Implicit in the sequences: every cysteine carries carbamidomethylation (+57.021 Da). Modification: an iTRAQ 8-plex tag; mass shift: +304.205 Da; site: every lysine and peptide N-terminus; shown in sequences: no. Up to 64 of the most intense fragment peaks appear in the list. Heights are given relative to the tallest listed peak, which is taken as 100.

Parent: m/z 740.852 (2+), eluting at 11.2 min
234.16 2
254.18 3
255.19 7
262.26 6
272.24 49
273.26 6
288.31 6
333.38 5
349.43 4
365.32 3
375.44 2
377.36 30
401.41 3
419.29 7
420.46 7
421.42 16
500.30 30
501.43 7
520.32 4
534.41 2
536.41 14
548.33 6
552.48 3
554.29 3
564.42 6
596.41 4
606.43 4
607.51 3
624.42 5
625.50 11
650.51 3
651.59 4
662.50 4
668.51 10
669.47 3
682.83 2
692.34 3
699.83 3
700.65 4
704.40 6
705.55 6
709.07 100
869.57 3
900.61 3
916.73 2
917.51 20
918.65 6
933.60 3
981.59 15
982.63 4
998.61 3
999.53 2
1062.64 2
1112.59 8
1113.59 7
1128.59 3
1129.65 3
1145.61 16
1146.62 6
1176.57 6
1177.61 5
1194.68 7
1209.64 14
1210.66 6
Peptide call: NENGM(+15.99)DVEPR [99%]
Share of listed intensity explained: 28%
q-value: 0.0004
Source protein: Transmembrane protein 237 (Tmem237, A0ABK0L348)
Neutral mass: 1479.689 Da
Residues whose order the peaks leave open: G4-D6, V7-E8, P9-R10
Peak assignments: {"y2-H2O": 254.18, "y2-NH3": 255.19, "y2": 272.24, "b1": 419.29, "y4": 500.30, "y4 13C": 501.43, "a2": 520.32, "b2": 548.33, "b3": 662.50, "y8": 933.60, "b6": 981.59, "b6 13C": 982.63, "b8": 1209.64, "b8 13C": 1210.66}

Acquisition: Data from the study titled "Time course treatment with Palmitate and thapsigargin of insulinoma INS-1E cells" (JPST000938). Sample from Rattus rattus. Conditions of this sample: material: INS-1E insulinoma cells; strain: INS-1E. The digestion used trypsin. The spectra come from LTQ Orbitrap Velos, and fragmentation was by CID. MS2 resolution: low (0.5 m/z tolerance).